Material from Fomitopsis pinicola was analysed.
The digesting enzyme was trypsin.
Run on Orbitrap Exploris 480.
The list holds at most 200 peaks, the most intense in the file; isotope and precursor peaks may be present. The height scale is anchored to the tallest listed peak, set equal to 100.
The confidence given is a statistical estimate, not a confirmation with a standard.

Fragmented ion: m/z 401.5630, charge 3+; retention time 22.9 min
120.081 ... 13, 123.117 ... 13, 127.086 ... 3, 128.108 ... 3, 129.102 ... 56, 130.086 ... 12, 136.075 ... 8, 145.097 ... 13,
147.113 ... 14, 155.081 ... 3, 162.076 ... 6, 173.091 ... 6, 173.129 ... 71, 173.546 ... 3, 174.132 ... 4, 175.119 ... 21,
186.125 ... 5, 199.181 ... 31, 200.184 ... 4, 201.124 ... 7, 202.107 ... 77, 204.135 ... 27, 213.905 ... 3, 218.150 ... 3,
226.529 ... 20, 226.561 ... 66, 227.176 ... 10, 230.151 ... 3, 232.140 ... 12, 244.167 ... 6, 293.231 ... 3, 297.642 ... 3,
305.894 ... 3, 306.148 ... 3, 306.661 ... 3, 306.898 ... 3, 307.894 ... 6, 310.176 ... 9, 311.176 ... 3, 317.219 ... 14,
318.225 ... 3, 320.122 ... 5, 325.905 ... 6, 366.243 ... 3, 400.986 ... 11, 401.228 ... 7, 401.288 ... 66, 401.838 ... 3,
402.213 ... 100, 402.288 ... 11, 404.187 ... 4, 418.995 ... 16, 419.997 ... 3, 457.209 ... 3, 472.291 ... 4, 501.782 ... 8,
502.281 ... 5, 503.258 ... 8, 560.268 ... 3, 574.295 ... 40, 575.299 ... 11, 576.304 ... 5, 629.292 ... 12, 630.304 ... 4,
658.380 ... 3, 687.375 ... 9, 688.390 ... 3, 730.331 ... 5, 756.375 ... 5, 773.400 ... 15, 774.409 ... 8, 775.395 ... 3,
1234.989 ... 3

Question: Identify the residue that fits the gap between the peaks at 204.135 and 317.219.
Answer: The gap comes to 113.084. The residue that fits is leucine or isoleucine (L/I), residue mass 113.084.

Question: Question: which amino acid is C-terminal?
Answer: Lysine (K)

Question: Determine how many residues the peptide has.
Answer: 11 residues in total.

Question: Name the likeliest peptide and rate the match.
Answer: SLTKDNNLLGK - almost certain, 99%

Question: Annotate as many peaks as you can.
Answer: y1-H2O = 129.10, y1-NH3 = 130.09, y1 = 147.11, a2 = 173.13, a2 iso1 = 174.13, y2-H2O = 186.13, b2 = 201.12, y2 = 204.14, y3 = 317.22, y3 iso1 = 318.23, y9(2+) = 501.78, y9(2+) iso1 = 502.28

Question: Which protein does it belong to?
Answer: non-chaperonin molecular chaperone ATPase (DAEQUDRAFT_729877, A0A165NBA2, Daedalea quercina), residues 488 to 498; number of other genes with the same peptide: 1.

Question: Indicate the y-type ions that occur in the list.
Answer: y1, y2, y3 and y9.

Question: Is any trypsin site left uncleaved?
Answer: The sequence shows 1: after K4.

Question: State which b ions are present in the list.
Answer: b2.